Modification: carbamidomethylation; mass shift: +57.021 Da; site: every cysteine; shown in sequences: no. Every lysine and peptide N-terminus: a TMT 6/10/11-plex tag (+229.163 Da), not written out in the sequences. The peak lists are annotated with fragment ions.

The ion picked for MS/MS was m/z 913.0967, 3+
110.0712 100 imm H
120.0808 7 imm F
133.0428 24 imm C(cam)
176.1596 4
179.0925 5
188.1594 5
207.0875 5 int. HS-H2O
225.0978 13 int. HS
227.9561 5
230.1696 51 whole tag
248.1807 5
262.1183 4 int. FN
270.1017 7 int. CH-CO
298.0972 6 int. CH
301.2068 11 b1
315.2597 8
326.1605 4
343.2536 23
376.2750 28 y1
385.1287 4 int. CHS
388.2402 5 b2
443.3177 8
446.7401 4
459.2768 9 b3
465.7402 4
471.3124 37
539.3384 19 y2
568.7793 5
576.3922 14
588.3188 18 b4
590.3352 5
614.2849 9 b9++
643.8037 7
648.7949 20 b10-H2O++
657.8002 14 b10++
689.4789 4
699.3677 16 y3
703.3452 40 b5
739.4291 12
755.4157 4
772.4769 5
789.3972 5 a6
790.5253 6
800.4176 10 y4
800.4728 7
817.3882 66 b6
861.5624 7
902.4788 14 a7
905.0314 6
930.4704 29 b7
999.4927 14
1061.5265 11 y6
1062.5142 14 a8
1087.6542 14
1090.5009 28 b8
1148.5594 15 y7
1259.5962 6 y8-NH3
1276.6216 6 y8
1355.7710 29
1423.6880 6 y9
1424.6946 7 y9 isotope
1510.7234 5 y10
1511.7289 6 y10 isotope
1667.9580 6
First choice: ASAEDNLCHSFQSFNTCYK
Confidence in the match: firm, 99%
Modifications: only the fixed ones
Molecular formula: C112[13C]8H179N29[15N]2O38S2
Calculated monoisotopic mass: 2736.2678 Da
Precursor mass error: +0.2 ppm
Backbone bonds with an ion: 17 of 18
From protein: Mitochondrial-processing peptidase subunit beta (UQCR-C1, Q9VFF0)
Order not shown by the fragments: F14-N15

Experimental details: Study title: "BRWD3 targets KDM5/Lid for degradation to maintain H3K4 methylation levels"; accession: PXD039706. Sample from Drosophila melanogaster. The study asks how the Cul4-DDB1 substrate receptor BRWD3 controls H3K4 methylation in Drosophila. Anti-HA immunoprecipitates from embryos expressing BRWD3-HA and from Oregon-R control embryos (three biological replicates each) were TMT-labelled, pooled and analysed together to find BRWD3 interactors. Conditions of this sample: material: embryos; time: 18-24 h after egg laying; extract: anti-HA immunoprecipitation; mixed conditions: BRWD3-HA IP and Oregon-R control IP, 3 replicates each. Peptides were produced with trypsin as the protease. These are HCD spectra acquired on Orbitrap Fusion.